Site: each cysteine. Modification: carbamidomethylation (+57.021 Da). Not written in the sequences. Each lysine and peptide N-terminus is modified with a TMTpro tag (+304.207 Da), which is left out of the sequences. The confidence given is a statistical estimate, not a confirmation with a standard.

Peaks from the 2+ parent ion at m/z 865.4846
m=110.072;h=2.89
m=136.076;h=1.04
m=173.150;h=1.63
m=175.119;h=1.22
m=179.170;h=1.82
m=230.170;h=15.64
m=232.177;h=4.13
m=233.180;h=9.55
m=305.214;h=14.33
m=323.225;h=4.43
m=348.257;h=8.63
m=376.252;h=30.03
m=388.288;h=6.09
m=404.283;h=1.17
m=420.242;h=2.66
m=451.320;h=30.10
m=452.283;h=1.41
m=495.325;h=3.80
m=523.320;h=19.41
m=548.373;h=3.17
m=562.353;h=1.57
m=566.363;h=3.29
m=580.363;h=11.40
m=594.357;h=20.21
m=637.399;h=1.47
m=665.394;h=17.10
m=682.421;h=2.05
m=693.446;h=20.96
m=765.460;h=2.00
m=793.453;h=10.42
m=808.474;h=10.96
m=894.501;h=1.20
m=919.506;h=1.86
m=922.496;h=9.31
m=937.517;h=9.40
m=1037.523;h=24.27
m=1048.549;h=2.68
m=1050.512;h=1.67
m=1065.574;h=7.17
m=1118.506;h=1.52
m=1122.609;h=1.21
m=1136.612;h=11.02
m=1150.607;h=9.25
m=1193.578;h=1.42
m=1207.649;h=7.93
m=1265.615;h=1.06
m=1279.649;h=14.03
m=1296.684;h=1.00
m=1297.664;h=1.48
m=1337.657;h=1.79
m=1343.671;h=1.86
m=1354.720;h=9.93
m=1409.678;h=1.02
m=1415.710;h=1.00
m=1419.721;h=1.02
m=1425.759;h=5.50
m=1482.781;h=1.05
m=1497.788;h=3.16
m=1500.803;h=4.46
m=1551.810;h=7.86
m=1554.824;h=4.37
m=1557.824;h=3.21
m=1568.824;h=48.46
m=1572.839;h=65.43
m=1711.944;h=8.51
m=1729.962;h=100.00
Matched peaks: 1729.962 precursor, 451.320 y1, 376.252 b1, 1037.523 b7, 693.446 y3, 594.357 b3, 523.320 b2, 665.394 b4, 305.214 intact tag, 1279.649 b9, 580.363 y2, 1136.612 y7, 808.474 y4, 793.453 b5, 1354.720 y9, 937.517 y5, 922.496 b6, 1150.607 b8, 348.257 a1, 1207.649 y8, 1065.574 y6, 495.325 a2, 566.363 a3, 1048.549 y6-NH3, 765.460 a5, 919.506 y5-H2O, 562.353 y2-H2O, 637.399 a4, 1122.609 a8, 894.501 a6
Best match: AFAAQEDLEK
How sure: 0.99
Precursor mass error: +0.2 ppm; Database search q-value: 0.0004; Protein: Radixin isoform X1 (RDX, A0A9F2QYL4); Organism: Python bivittatus; Order taken from the database: none

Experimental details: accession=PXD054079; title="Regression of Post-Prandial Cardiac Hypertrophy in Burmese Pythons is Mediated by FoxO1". The sample analysed here came from Python bivittatus. Sample conditions: material: heart ventricle tissue; mixed: pooled feeding timepoints (TMT multiplex). The peptides come from proteins digested with trypsin. Acquisition instrument: Q Exactive HF-X. Note that fragments of known charge are reported as if singly charged.